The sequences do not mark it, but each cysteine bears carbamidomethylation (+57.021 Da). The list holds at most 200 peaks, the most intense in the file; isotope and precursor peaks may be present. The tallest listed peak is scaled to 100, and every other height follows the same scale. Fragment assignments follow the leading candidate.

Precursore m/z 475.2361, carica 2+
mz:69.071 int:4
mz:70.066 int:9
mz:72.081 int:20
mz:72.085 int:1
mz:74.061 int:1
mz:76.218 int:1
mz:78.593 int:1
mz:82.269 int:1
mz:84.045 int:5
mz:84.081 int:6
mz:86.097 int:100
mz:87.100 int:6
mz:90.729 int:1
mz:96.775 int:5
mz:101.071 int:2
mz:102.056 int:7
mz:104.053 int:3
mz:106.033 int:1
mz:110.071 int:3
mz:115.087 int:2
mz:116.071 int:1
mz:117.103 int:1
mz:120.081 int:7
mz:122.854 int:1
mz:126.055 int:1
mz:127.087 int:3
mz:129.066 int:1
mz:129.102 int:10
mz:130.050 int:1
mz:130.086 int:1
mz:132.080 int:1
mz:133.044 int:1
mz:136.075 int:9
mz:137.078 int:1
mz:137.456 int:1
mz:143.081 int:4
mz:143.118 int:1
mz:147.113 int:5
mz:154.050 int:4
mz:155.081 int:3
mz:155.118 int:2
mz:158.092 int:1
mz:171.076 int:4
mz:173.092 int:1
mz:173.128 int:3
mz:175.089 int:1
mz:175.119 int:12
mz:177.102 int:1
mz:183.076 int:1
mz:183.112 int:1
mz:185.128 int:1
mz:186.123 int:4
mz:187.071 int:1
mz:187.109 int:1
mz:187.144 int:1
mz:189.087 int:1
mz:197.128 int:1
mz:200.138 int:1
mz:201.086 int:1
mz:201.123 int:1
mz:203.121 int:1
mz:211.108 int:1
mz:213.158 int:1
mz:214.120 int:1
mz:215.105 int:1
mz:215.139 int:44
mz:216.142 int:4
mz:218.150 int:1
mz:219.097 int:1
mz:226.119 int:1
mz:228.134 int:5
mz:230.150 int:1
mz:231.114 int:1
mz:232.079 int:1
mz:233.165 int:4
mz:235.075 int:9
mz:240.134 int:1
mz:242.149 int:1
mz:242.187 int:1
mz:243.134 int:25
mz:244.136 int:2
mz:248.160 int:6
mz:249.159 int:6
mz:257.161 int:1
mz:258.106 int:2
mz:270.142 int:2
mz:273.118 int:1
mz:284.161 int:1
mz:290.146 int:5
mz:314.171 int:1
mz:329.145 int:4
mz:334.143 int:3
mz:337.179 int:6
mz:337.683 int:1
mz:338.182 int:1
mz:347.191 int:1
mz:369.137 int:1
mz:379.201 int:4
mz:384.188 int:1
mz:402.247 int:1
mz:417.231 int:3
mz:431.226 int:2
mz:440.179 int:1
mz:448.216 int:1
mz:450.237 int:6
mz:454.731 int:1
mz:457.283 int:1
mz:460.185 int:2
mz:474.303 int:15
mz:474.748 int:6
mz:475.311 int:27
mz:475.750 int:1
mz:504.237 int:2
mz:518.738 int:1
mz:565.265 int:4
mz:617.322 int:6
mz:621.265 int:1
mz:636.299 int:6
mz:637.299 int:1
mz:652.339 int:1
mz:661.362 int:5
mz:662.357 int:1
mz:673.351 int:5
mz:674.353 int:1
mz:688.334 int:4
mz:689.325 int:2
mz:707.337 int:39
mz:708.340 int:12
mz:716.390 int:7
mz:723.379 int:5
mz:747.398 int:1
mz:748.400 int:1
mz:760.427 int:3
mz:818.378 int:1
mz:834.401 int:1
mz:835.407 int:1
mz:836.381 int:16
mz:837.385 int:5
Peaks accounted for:
147.113: y1 +K
248.160: y2 +T
379.201: y3 +M
450.237: y4 +A
565.265: y5 +D
636.299: y6 +A
707.337: y7 +A
836.381: y8 +E
243.134: b2 +IE
314.171: b3 +A
129.102: y1-H2O
130.086: y1-NH3
230.150: y2-H2O
689.325: y7-H2O
818.378: y8-H2O
215.139: a2
115.087: internal AA-CO
143.081: internal AA
173.092: internal EA-CO
183.076: internal EA-H2O
187.071: internal AD
201.086: internal EA
258.106: internal AAD
329.145: internal AADA
74.061: imm T
84.045: imm E-H2O
84.081: imm K-NH3
86.097: imm L/I
102.056: imm E
104.053: imm M
87.100: imm L/I M+1
216.142: a2 M+1
244.136: b2 M+1
637.299: y6 M+1
708.340: y7 M+1
837.385: y8 M+1
Rank 1: IEAADAMTK [99%]
Elemental formula: C39H68N10O15S
Explained intensity: 54%
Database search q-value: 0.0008
Neutral mass: 948.458 Da
Cleavage: one end was not made by the enzyme
Stretches of unproven order: none

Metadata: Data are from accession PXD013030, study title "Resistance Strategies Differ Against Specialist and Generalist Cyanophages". The sample: organism: Synechococcus; treatment: cyanophage infection. Enzymatic digestion was performed using trypsin. Instrument = Q Exactive; fragmentation = HCD.